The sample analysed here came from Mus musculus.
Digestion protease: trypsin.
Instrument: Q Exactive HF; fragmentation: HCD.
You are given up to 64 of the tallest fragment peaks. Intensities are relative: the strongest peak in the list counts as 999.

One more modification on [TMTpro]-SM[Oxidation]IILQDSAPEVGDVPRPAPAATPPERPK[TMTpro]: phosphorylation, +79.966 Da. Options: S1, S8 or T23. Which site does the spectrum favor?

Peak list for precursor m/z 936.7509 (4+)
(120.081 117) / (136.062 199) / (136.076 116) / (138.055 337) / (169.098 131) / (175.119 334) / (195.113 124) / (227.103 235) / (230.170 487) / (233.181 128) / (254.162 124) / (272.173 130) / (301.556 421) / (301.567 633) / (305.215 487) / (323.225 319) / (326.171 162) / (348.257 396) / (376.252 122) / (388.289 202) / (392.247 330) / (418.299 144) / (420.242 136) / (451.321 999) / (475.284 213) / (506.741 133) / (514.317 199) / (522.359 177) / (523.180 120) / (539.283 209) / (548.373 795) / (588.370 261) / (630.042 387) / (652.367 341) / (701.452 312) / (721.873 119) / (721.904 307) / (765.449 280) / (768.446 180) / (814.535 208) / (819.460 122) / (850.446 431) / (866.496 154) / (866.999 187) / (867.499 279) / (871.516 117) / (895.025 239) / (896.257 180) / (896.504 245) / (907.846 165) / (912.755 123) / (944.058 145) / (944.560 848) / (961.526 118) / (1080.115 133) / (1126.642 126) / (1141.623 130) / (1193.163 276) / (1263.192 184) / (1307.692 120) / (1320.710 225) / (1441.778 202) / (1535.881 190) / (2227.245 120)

What is seen for b1 at 392.247, b3 at 652.367 and b4 at 765.449 fits S8 and does not fit S1. y15+++ at 630.042, y15++ at 944.560 and y20++ at 1193.163: consistent with S8, not with T23. The residue carrying it is S8: [TMTpro]-SM[Oxidation]IILQDS[Phospho]APEVGDVPRPAPAATPPERPK[TMTpro].

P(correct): 0.99
Assignments: y1 +K[TMTpro] = 451.32, y2 +P = 548.37, y6++ = 514.32, y12 = 1535.88, y12++ = 768.45, y14++ +PR = 895.03, y15++ +V = 944.56, y15+++ = 630.04, y18++ +VGD = 1080.12, y20++ +PE = 1193.16, y21+++ +A = 819.46, b1 +[TMTpro]-S = 392.25, b2 +M[Oxidation] = 539.28, b3 +I = 652.37, b4 +I = 765.45, y22-H3PO4++ = 1263.19, y23-H3PO4++ = 1320.71, b2-CH4SO = 475.28, b3-CH4SO = 588.37, b4-CH4SO = 701.45, b5-CH4SO = 814.54, int PEV = 326.17, tag ion = 305.22